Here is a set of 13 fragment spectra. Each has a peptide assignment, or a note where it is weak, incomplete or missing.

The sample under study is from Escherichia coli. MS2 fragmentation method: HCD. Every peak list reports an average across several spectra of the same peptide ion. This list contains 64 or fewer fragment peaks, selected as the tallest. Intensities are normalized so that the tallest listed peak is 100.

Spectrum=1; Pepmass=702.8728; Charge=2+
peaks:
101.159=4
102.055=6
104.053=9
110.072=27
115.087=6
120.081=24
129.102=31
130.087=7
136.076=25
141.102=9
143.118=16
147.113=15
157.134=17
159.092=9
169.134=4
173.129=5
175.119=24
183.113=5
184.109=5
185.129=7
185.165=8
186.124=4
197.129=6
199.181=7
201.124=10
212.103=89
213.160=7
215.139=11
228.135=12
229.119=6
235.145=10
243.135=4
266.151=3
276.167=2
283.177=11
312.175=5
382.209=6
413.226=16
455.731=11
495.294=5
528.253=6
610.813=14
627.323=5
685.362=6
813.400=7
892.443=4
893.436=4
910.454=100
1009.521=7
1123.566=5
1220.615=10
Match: ALPNVPWVDHTR
Estimated probability: 0.99
Mods: none
Molecular formula: C64H97N19O17
Source protein: Esterase FrsA (frsA, P04335)
Position in protein: 255-266
Assignments:
y1: 175.119
y2: 276.167
y3: 413.226
y4: 528.253
y5: 627.323
y6: 813.400
y7: 910.454
y7²⁺: 455.731
y8: 1009.521
y9: 1123.566
y10: 1220.615
y10²⁺: 610.813
b2: 185.129
b5: 495.294
y7-H2O: 892.443
y7-NH3: 893.436
a2: 157.134
VP-CO internal: 169.134
PN-CO internal: 184.109
VP internal: 197.129
PN internal: 212.103
imm H: 110.072
imm W: 159.092

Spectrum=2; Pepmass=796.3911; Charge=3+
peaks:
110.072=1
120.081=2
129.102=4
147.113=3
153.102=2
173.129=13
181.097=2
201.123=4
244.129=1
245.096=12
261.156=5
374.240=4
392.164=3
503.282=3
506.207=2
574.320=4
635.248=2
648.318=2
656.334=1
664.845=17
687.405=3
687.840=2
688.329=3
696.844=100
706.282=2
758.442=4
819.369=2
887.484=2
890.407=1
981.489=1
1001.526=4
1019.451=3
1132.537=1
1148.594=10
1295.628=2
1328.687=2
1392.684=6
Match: ALSHTLLM[Oxidation]FDNFYDVEEKAK
Estimated probability: 0.60
Assignments:
y1: 147.113
y8: 981.489
y1-H2O: 129.102
y2-NH3: 201.123
imm H: 110.072
imm F: 120.081

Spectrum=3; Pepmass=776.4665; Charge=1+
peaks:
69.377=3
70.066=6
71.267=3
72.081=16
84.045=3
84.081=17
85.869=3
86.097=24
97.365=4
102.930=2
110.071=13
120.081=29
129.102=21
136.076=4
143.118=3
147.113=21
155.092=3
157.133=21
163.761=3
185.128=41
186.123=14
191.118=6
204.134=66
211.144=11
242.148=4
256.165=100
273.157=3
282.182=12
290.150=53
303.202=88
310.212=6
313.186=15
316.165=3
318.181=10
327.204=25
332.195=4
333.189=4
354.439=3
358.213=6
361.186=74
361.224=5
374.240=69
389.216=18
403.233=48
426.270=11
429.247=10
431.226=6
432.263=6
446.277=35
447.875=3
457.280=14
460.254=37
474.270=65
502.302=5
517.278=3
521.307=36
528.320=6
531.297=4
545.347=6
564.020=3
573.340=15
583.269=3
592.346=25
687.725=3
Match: AIAFAVGK
Estimated probability: 0.99
Mods: none
Molecular formula: C37H61N9O9
Source protein: NAD-dependent malic enzyme (maeA, P26616)
Position in protein: 521-528
Assignments:
y1: 147.113
y2: 204.134
y3: 303.202
y4: 374.240
y5: 521.307
y6: 592.346
b2: 185.128
b3: 256.165
b4: 403.233
b5: 474.270
b6: 573.340
y1-H2O: 129.102
y2-H2O: 186.123
a2: 157.133
a5: 446.277
a6: 545.347
AFA internal: 290.150
FAV internal: 318.181
IAF internal: 332.195
AFAV internal: 389.216
imm V: 72.081
imm K-NH3: 84.081
imm L/I: 86.097
imm F: 120.081

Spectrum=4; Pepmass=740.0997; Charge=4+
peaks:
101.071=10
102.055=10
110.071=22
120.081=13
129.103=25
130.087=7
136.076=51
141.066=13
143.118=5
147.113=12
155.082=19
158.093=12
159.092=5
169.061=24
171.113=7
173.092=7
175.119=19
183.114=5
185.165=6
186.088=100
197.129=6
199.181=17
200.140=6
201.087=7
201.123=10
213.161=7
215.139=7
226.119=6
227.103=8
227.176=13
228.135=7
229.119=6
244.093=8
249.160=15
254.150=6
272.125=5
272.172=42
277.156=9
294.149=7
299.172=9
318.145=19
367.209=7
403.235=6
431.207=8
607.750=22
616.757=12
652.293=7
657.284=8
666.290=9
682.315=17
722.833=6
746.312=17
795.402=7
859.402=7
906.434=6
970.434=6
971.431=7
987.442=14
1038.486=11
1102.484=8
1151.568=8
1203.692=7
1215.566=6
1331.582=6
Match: ANLPGYLGN[Deamidated]C[Carbamidomethyl]HSSGTVILDQLGEEHM[Oxidation]K
Estimated probability: 0.90
Mods: deamidation on N9, carbamidomethylation on C10 and oxidation on M26
Molecular formula: C125H197N35O44S2
Source protein: Phosphopentomutase (deoB, P0A6K6)
Position in protein: 136-162
Assignments:
y1: 147.113
y2: 294.149
y3: 431.207
y6: 746.312
y7: 859.402
y9: 1102.484
y10: 1215.566
b2: 186.088
b3: 299.172
y1-H2O: 129.103
y1-NH3: 130.087
y3-CH4SO: 367.209
y6-CH4SO: 682.315
y7-CH4SO: 795.402
y8-NH3: 970.434
y9-CH4SO: 1038.486
y10-CH4SO: 1151.568
b2-NH3: 169.061
a2: 158.093
PGY internal: 318.145
imm Q: 101.071
imm E: 102.055
imm H: 110.071
imm Y: 136.076
y8-NH3 13C: 971.431

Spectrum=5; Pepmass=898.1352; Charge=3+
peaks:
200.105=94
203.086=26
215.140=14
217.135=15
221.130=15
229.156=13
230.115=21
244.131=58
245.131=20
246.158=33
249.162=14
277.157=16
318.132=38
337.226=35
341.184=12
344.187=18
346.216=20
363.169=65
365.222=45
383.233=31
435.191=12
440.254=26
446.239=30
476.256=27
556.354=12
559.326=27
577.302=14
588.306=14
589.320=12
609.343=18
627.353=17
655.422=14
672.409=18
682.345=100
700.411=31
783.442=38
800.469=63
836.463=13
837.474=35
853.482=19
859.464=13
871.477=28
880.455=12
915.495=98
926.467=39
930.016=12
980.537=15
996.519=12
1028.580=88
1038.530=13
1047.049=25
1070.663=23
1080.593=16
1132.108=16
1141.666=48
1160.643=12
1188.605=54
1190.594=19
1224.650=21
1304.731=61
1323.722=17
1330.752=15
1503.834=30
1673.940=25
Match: AMVQGITQNNAQIVFEALM[Oxidation]SNLRK
Estimated probability: 0.90
Mods: oxidation on M19
Molecular formula: C115H194N34O36S2
Source protein: Periplasmic chaperone PpiD (ppiD, P0ADY1)
Position in protein: 587-610
Assignments:
y10: 1224.650
y11: 1323.722
y17²⁺: 996.519
y18²⁺: 1047.049
y20²⁺: 1132.108
b2: 203.086
y6-CH4SO: 700.411
y10-CH4SO: 1160.643
y18-NH3²⁺: 1038.530

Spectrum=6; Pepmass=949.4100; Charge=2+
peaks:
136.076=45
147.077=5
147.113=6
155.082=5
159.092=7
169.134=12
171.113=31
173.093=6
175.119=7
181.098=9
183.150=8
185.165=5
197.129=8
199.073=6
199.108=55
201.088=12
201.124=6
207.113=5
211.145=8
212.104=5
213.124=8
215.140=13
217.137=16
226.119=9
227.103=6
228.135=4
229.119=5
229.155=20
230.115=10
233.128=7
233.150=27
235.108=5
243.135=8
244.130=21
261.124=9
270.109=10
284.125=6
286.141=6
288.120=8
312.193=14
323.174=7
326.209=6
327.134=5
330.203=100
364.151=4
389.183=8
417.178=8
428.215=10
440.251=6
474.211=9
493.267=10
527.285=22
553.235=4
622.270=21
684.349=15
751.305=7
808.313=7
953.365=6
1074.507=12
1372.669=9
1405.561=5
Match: AESFYGGGAEGYTDYPTL
Estimated probability: 0.90
Mods: none
Molecular formula: C86H116N18O31
Source protein: N-ethylmaleimide reductase (nemA, P77258)
Position in protein: 348-365
Assignments:
y2: 233.150
y3: 330.203
y4: 493.267
b2: 201.088
b3: 288.120
b14: 1405.561
y2-H2O: 215.140
y3-H2O: 312.193
b3-H2O: 270.109
b4-H2O: 417.178
b8-H2O: 751.305
a2: 173.093
ESF internal: 364.151
imm Y: 136.076

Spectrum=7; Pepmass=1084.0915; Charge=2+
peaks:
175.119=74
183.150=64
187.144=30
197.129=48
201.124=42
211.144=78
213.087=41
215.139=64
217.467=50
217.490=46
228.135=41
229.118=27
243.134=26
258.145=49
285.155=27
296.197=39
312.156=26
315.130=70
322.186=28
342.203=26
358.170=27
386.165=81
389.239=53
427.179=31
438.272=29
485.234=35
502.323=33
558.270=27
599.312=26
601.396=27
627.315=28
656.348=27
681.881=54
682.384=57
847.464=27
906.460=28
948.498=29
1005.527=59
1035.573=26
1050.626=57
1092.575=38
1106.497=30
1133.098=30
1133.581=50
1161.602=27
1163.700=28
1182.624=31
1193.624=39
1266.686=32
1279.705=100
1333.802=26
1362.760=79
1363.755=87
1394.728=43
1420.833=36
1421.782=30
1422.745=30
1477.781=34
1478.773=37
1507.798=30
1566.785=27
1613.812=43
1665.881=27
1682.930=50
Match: AENAVDFSGLIHQAIVILEK
Estimated probability: 0.99
Mods: none
Molecular formula: C98H159N25O30
Source protein: DNA helicase IV (helD, P15038)
Position in protein: 405-424
Assignments:
y3: 389.239
y4: 502.323
y5: 601.396
y9: 1050.626
y10: 1163.700
y12: 1333.802
y13: 1420.833
y15: 1682.930
b3: 315.130
b4: 386.165
b5: 485.234
b15: 1566.785
b16: 1665.881
y2-H2O: 258.145
a4: 358.170
NAV internal: 285.155

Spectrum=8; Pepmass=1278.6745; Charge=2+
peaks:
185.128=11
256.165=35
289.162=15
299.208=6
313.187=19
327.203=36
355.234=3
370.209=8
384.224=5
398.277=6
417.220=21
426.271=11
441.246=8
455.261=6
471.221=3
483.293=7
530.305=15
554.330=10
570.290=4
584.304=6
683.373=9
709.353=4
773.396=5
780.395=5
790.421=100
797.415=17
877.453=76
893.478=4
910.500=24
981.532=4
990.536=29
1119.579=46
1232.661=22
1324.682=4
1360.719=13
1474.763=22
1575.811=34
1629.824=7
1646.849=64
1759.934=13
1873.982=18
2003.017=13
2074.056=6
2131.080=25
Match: AIAAVGAENIATNQIELSPYLQNR
Estimated probability: 0.99
Mods: none
Molecular formula: C111H182N32O37
Source protein: Methylglyoxal reductase DkgB (dkgB, P30863)
Position in protein: 139-162
Assignments:
y2: 289.162
y3: 417.220
y4: 530.305
y6: 790.421
y7: 877.453
y8: 990.536
y9: 1119.579
y10: 1232.661
y11: 1360.719
y12: 1474.763
y13: 1575.811
y14: 1646.849
y15: 1759.934
y16: 1873.982
y17: 2003.017
y18: 2074.056
y19: 2131.080
b2: 185.128
b3: 256.165
b4: 327.203
b5: 426.271
b6: 483.293
b7: 554.330
b8: 683.373
b9: 797.415
b10: 910.500
b11: 981.532
b14: 1324.682
y6-NH3: 773.396
y14-NH3: 1629.824
b9-NH3: 780.395
b10-NH3: 893.478
a4: 299.208
a5: 398.277
IAAV internal: 355.234

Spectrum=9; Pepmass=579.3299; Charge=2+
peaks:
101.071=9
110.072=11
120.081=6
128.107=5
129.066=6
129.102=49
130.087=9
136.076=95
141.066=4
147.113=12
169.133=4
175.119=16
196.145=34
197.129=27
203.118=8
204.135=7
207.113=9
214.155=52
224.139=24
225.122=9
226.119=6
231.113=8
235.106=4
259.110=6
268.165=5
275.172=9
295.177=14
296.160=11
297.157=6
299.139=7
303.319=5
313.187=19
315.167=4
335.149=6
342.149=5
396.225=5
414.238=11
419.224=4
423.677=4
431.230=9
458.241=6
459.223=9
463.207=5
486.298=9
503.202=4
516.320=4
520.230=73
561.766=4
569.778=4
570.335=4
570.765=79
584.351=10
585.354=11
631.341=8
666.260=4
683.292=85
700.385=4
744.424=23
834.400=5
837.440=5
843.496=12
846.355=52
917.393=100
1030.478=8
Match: ADKVLDAAVAGK
Estimated probability: 0.90
Mods: none
Molecular formula: C50H88N14O17
Source protein: Elongation factor Ts (tsf, P0A6P1)
Position in protein: 93-104
Assignments:
y1: 147.113
y2: 204.135
y3: 275.172
y6: 516.320
y7: 631.341
y8: 744.424
y9: 843.496
y10²⁺: 486.298
b3: 315.167
b4: 414.238
y1-H2O: 129.102
y1-NH3: 130.087
b3-H2O: 297.157
b4-H2O: 396.225

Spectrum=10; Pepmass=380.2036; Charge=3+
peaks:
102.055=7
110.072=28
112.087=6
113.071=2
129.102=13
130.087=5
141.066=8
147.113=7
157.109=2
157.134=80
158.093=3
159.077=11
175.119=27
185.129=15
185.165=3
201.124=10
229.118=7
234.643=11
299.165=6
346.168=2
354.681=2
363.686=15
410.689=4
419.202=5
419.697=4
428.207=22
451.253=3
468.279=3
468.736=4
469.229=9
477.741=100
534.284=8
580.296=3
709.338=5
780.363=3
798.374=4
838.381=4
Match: AIVEEEHRR
Estimated probability: 0.99
Mods: none
Molecular formula: C47H79N17O16
Source protein: Mannonate dehydratase (uxuA, P24215)
Position in protein: 329-337
Assignments:
y1: 175.119
y3: 468.279
y3²⁺: 234.643
y4²⁺: 299.165
y5²⁺: 363.686
y6²⁺: 428.207
y7²⁺: 477.741
y8²⁺: 534.284
b2: 185.129
y1-H2O: 157.109
y1-NH3: 158.093
y3-NH3: 451.253
y4-NH3: 580.296
y5-NH3: 709.338
y5-H2O²⁺: 354.681
y6-NH3: 838.381
y6-H2O²⁺: 419.202
y6-NH3²⁺: 419.697
y7-H2O²⁺: 468.736
y7-NH3²⁺: 469.229
a2: 157.134
VE-CO internal: 201.124
VE internal: 229.118
imm E: 102.055
imm H: 110.072
imm R-NH3: 112.087

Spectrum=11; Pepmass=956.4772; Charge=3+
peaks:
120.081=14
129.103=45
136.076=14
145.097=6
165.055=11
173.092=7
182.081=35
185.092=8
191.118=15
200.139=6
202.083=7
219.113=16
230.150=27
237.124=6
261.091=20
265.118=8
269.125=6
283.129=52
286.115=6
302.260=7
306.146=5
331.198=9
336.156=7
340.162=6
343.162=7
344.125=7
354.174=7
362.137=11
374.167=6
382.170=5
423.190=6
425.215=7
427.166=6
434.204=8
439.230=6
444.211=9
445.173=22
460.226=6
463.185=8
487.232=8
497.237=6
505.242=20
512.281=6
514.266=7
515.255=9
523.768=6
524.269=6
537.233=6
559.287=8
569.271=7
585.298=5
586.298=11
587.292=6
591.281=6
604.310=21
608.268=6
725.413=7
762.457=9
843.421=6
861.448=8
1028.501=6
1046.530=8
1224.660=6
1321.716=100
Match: AFSQAVSGLNAAATNLDVIGNNIANSATY
Estimated probability: 0.90
Mods: none
Molecular formula: C123H195N35O44
Source protein: Flagellar hook protein FlgE (flgE, P75937)
Position in protein: 2-30
Assignments:
y1: 182.081
y2: 283.129
b2: 219.113
b3: 306.146
b4: 434.204
b5: 505.242
b6: 604.310
b9: 861.448
b11: 1046.530
y2-H2O: 265.118
y3-H2O: 336.156
y4-H2O: 423.190
y5-H2O: 537.233
y6-H2O: 608.268
b5-H2O: 487.232
b6-H2O: 586.298
a2: 191.118
GNN internal: 286.115
NLD internal: 343.162
NSAT internal: 374.167
TNLD internal: 444.211
imm F: 120.081
imm Y: 136.076
b6-H2O 13C: 587.292

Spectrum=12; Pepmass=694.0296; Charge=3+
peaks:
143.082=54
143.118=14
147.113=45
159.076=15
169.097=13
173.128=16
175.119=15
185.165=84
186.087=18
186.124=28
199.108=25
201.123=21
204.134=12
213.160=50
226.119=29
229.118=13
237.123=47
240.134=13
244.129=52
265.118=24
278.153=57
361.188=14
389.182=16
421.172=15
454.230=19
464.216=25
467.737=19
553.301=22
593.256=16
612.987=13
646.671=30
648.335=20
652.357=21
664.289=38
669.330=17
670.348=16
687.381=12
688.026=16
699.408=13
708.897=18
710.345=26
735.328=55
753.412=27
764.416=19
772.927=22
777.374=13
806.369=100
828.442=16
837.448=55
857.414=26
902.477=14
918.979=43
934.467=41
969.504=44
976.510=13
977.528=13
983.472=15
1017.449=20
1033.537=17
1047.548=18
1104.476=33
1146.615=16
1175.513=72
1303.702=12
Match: AATYEQIKAAVKAAAEGEMK
Estimated probability: 0.99
Mods: none
Molecular formula: C90H150N24O30S
Source protein: Glyceraldehyde-3-phosphate dehydrogenase A (gapA, P0A9B2)
Position in protein: 250-269
Assignments:
y1: 147.113
y2: 278.153
y4: 464.216
y5: 593.256
y7: 735.328
y8: 806.369
y9: 934.467
y9²⁺: 467.737
y10: 1033.537
y13: 1303.702
y13²⁺: 652.357
y15²⁺: 772.927
y17²⁺: 918.979
y17³⁺: 612.987
y18²⁺: 969.504
y18³⁺: 646.671
y19³⁺: 670.348
b2: 143.082
b3: 244.129
b6: 664.289
b7: 777.374
b9: 976.510
b10: 1047.548
b11: 1146.615
b14²⁺: 708.897
b17²⁺: 837.448
y15-NH3²⁺: 764.416
b3-H2O: 226.119
b4-H2O: 389.182
b17-H2O²⁺: 828.442
precursor-H2O³⁺: 688.026
TY-CO internal: 237.123
TY internal: 265.118
YEQ internal: 421.172
b9 13C: 977.528

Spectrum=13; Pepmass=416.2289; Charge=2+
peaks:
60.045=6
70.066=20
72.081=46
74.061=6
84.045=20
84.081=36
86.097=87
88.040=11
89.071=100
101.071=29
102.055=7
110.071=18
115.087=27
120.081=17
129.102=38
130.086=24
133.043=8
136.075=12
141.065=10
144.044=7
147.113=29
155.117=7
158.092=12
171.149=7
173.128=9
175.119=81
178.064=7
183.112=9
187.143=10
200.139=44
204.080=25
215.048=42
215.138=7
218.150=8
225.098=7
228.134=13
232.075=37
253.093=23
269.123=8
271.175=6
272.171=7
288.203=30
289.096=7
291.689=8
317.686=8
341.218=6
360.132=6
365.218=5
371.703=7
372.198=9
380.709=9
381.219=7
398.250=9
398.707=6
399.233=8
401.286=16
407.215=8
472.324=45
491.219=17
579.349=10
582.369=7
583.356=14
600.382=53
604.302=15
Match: AC[Carbamidomethyl]QALLR
Estimated probability: 0.99
Mods: carbamidomethylation on C2
Molecular formula: C34H62N12O10S
Source protein: Uncharacterized HTH-type transcriptional regulator YieP (yieP, P31475)
Position in protein: 220-226
Assignments:
y1: 175.119
y2: 288.203
y3: 401.286
y4: 472.324
y5: 600.382
y6²⁺: 380.709
b2: 232.075
b3: 360.132
y1-NH3: 158.092
y2-NH3: 271.175
y5-NH3: 583.356
y6-NH3²⁺: 372.198
a2: 204.080
imm Q-NH3: 84.045
imm L/I: 86.097
imm Q: 101.071
imm C(cam): 133.043